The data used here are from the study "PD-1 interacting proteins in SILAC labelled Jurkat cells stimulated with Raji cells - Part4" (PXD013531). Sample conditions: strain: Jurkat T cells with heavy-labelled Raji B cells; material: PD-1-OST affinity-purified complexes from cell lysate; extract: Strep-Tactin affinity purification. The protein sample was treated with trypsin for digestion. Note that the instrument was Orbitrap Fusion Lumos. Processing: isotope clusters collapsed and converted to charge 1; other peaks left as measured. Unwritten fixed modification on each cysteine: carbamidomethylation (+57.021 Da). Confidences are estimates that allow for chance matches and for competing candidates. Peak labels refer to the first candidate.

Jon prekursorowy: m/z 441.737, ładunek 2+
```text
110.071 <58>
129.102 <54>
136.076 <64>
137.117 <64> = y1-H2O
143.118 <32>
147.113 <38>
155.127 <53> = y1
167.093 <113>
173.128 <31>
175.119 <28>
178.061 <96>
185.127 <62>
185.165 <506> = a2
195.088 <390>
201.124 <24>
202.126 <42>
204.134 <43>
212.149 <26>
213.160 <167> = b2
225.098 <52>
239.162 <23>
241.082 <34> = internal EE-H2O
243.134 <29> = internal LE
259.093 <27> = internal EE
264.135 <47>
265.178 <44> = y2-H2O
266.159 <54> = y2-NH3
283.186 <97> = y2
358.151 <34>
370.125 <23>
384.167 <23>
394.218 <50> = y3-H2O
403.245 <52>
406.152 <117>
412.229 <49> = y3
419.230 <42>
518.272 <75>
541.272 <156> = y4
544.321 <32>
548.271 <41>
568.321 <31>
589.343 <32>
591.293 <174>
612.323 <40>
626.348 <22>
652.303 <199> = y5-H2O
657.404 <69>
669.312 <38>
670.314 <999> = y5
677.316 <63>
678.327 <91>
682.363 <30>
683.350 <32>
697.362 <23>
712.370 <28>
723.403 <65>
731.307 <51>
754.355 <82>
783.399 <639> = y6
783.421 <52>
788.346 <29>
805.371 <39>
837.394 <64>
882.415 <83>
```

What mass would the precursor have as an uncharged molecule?
Neutral mass = 2 × (m/z − 1.00728) = 881.459 Da.

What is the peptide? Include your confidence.
VLEEEQK[Label:13C(6)15N(2)] 99%